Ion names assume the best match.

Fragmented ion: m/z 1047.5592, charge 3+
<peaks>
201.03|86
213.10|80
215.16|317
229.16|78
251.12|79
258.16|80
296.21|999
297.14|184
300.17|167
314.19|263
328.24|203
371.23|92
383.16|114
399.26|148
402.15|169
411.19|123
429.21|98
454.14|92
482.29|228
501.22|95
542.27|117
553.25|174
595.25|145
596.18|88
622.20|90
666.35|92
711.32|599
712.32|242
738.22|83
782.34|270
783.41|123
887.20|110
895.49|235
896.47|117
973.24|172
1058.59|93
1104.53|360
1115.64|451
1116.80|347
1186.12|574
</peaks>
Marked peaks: 215.16 b2 | 251.12 y4++ | 296.21 b3-H2O | 314.19 b3 | 399.26 a4 | 402.15 y3 | 501.22 y4 | 542.27 b5 | 595.25 b6-H2O | 666.35 b7-H2O | 711.32 y6 | 712.32 y6 isotope | 782.34 y7 | 783.41 y7 isotope | 887.20 y16++ | 895.49 y8 | 896.47 y8 isotope | 973.24 y18++ | 1058.59 y9 | 1104.53 y20++ | 1115.64 y10 | 1116.80 y10 isotope | 1186.12 y21++
Interpretation: LTVLDAASYDFTAIDDSVKGYLAPLVLNR
Assignment confidence: 0.99
Alternative assignments: none
Modified residues: none; Formula: C143H226N34O45; Monoisotopic mass: 3139.6441 Da; Precursor mass error: +3.7 ppm; Matched intensity: 75%

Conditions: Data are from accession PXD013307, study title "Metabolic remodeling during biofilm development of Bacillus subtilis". Biological source: Bacillus subtilis subsp. subtilis NCIB 3610 = ATCC 6051 = DSM 10. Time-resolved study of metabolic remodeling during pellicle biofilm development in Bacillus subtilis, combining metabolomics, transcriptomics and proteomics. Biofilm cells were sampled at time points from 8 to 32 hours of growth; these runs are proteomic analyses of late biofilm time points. Recorded for this sample: strain: NCIB 3610; material: pellicle biofilm cells; time: 32 h. The peptides come from proteins digested with trypsin. Tandem mass spectra were obtained by HCD. Low-resolution MS/MS; allow 0.5 m/z on fragment masses.